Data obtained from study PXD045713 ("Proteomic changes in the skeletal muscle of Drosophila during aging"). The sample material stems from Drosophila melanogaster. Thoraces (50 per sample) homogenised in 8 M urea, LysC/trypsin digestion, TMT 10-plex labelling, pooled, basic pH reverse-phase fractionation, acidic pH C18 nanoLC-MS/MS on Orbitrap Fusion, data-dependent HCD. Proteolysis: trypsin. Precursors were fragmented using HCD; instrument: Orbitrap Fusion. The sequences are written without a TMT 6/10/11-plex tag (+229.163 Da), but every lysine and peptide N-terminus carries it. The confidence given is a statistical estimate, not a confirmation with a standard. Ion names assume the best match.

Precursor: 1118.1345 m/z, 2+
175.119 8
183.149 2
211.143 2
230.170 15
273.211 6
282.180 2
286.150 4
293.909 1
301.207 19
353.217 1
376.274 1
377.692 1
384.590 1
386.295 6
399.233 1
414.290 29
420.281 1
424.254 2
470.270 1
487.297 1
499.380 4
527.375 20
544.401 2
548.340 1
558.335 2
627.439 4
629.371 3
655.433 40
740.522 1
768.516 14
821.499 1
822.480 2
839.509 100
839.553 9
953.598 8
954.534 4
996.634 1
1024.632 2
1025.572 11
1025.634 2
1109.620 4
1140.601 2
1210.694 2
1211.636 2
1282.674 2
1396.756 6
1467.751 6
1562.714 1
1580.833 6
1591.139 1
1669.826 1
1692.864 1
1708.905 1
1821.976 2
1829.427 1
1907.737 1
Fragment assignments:
y8	839.51
b4	655.43
b2	414.29
b3	527.38
b1	301.21
cleaved tag	230.17
b5	768.52
y10	1025.57
b6	839.55
b7	953.60
y1	175.12
a2	386.30
a1	273.21
y16	1580.83
b12	1396.76
y15	1467.75
a4	627.44
y2-17	286.15
prec-17(2+)	1109.62
a3	499.38
y9	954.53
y6	629.37
internal-PLAAA	424.25
b10	1210.69
y8-17	822.48
y13	1282.67
b8 iso1	1025.63
b8	1024.63
y12	1211.64
internal-PL-28	183.15
internal-PLA	282.18
internal-PL	211.14
y5	558.34
y18	1821.98
y11	1140.60
internal-PLAA	353.22
y17	1708.91
a5	740.52
y4	487.30
y3-17	399.23
y4-17	470.27
a8	996.63
Best hit: ALLQLANAADADPLAAALQR - 99%
Chemical formula: C95[13C]4H168N27[15N]O30
Theoretical neutral mass: 2234.2586 Da
Matched intensity: 96%
Bond coverage: 16 of 19
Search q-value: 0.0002
Neutral mass: 2234.254 Da
Residues the ladder does not order: P13-L14, A17-Q19